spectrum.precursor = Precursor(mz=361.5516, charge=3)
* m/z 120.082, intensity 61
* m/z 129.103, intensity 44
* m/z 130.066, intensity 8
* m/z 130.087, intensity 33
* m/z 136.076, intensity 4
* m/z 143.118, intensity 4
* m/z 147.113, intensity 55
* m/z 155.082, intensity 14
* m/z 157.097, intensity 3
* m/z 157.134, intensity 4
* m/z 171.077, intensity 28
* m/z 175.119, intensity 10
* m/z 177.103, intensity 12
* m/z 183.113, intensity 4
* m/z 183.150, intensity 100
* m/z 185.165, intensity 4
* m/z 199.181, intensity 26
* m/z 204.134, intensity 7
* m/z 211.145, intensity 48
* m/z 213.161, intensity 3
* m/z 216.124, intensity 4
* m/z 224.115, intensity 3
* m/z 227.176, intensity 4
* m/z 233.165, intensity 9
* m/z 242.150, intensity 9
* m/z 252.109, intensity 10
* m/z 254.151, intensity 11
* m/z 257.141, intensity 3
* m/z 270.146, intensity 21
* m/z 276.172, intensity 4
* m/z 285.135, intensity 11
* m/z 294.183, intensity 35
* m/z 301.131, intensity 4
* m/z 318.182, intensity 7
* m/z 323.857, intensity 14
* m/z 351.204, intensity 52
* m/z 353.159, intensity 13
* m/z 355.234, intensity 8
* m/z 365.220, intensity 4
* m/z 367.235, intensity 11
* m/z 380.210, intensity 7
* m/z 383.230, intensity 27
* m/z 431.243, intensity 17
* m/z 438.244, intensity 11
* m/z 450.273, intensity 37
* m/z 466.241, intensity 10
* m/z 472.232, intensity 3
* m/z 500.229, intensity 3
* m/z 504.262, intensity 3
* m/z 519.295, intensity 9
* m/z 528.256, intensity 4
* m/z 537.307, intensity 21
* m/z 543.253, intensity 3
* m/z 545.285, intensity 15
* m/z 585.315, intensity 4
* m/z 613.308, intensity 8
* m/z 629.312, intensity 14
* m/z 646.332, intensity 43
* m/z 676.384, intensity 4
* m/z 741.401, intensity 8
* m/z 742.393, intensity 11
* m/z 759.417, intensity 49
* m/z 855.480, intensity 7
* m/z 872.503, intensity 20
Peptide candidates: {"IPLLTNHFK": "high, 99%"}
Modified residues: none | Chemical formula: C52H83N13O12 | Monoisotopic mass: 1081.6284 Da | Error: +4.2 ppm | Intensity explained: 65% | Cleavages seen: 8 of 8 | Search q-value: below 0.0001
Ion assignments: 147.113 [y1 +K] | 294.183 [y2 +F] | 431.243 [y3 +H] | 216.124 [y3++] | 545.285 [y4 +N] | 646.332 [y5 +T] | 759.417 [y6 +L] | 380.210 [y6++] | 872.503 [y7 +L] | 323.857 [y8+++ +P] | 211.145 [b2 +IP] | 129.103 [y1-H2O] | 130.087 [y1-NH3] | 276.172 [y2-H2O] | 528.256 [y4-NH3] | 629.312 [y5-NH3] | 741.401 [y6-H2O] | 742.393 [y6-NH3] | 855.480 [y7-NH3] | 183.150 [a2] | 199.181 [internal LL-CO] | 224.115 [internal NH-CO] | 227.176 [internal LL] | 252.109 [internal NH] | 257.141 [internal HF-CO] | 285.135 [internal HF] | 353.159 [internal TNH] | 466.241 [internal LTNH] | 500.229 [internal TNHF] | 676.384 [internal PLLTNH] | 120.082 [immonium F]

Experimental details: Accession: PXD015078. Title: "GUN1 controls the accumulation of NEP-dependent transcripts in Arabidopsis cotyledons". Source organism: Arabidopsis thaliana. Sample details: strain: Col-0; genotype: wild type; material: seedlings (cotyledons); treatment: none (no lincomycin); time: 6 days after sowing; extract: soluble protein fraction. Peptides were generated by digestion with trypsin. Data were collected on Q Exactive.